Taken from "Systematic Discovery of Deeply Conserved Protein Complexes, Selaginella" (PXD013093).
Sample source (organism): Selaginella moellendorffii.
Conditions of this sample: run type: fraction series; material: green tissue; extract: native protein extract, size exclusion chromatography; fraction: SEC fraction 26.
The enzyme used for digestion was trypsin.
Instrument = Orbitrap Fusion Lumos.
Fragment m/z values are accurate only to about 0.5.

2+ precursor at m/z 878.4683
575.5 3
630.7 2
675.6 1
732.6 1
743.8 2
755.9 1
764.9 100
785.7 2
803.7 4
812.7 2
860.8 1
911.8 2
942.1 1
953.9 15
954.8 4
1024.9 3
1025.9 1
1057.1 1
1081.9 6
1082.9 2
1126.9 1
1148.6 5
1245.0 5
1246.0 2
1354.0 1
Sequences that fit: {"EVPGEYGAPILGAVLDR": "highly likely"}
Monoisotopic mass: 1754.9203 Da; Error: +1.0 ppm; Matched intensity: 29%; Cleavages seen: 6 of 16; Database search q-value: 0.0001; Residues the ladder does not order: E1-E5, P9-L11, G12-V14, L15-R17
Assigned peaks: 630.7 y6, 675.6 b6, 732.6 b7, 785.7 b8-H2O, 803.7 b8, 953.9 y9, 954.8 y9 iso1, 1024.9 y10, 1025.9 y10 iso1, 1081.9 y11, 1082.9 y11 iso1, 1245.0 y12, 1246.0 y12 iso1, 1354.0 b14